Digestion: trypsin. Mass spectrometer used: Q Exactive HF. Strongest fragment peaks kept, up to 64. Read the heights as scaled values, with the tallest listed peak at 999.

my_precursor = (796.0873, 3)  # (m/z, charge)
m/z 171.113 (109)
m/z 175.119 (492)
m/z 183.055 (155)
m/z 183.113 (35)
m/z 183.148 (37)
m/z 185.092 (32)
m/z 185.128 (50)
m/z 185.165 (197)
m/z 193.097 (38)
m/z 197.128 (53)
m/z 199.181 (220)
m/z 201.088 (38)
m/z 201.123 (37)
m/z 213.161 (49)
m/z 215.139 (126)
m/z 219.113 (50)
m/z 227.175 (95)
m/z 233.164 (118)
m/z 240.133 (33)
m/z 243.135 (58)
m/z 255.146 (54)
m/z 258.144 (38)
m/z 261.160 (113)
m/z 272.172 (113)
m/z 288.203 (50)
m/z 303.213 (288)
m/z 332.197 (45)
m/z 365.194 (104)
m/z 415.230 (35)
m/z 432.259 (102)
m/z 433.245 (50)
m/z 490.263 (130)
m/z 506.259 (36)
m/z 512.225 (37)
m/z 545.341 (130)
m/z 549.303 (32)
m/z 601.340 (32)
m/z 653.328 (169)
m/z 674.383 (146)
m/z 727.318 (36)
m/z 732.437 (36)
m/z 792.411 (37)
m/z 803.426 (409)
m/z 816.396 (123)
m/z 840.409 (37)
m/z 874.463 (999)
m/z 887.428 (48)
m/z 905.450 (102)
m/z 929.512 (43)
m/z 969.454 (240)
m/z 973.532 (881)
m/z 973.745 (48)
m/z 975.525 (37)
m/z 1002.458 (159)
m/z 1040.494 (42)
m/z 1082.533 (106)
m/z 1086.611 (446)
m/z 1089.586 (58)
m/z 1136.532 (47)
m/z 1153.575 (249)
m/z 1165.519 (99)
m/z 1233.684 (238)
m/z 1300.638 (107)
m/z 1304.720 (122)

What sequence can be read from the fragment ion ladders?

Given a precursor m/z of 796.0873 and a charge of 3+, the neutral mass equals 2385.240 Da.

y ladder, starting at 19.018 for water plus a proton, read from the C-terminus:
y1 175.119: +156.101 = R
y2 303.213: +128.094 = K
y3 432.259: +129.046 = E
y4 545.341: +113.082 = L/I
y5 674.383: +129.042 = E
y6 803.426: +129.043 = E
y7 874.463: +71.037 = A
y8 973.532: +99.069 = V
y9 1086.611: +113.079 = L/I
y10 1233.684: +147.073 = F
y11 1304.720: +71.036 = A
Step from the last y ion to MH+: 1081.53 = a gap, not read here

The b-ion series, read from the N-terminus, with a start of 1.007 (one proton):
b 365.194: +364.187 = a gap, not read here
b 512.225: +147.031 = M(+15.99)
b 727.318: +215.093 = possibly N + T, or Q + S (order not shown)
b 840.409: +113.091 = L/I
b 969.454: +129.045 = E
b 1082.533: +113.079 = L/I
b 1153.575: +71.042 = A
b 1300.638: +147.063 = F

From these steps alone: <364.187>M(+15.99)<215.093>LELAFLVAEELEKR. L is written for L/I.

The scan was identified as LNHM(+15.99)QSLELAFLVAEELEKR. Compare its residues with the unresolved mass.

The gap of 364.187 is LNH, calculated 364.186.
The gap of 215.093 is QS, calculated 215.091.
Its calculated mass is 2385.236 Da, and the precursor gives 2385.240.

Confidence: very high
Assigned peaks: 171.113 is int(VA), 175.119 is y1, 183.113 is int(SL-H2O), 185.128 is int(LA), 185.165 is int(LV-CO), 201.088 is int(AE), 201.123 is int(SL), 213.161 is int(LV), 215.139 is int(LE-CO), 219.113 is int(AF), 233.164 is int(FL-CO), 240.133 is int(EK-H2O), 243.135 is int(LE), 258.144 is int(EK), 261.160 is int(FL), 303.213 is y2, 332.197 is int(LAF), 365.194 is b3, 415.230 is y3-NH3, 432.259 is y3, 512.225 is b4, 545.341 is y4, 674.383 is y5, 727.318 is b6, 792.411 is b14++, 803.426 is y6, 840.409 is b7, 874.463 is y7, 905.450 is b8-CH4SO, 969.454 is b8, 973.532 is y8, 1082.533 is b9, 1086.611 is y9, 1136.532 is b10-NH3, 1153.575 is b10, 1233.684 is y10, 1300.638 is b11, 1304.720 is y11
Apparently also in the isolation window: IILGTYALSAGYYDAYYGSAQK [z=3] - 227.175 is b2, 490.263 is y5, 653.328 is y6, 887.428 is y8, 1002.458 is y9, 1165.519 is y10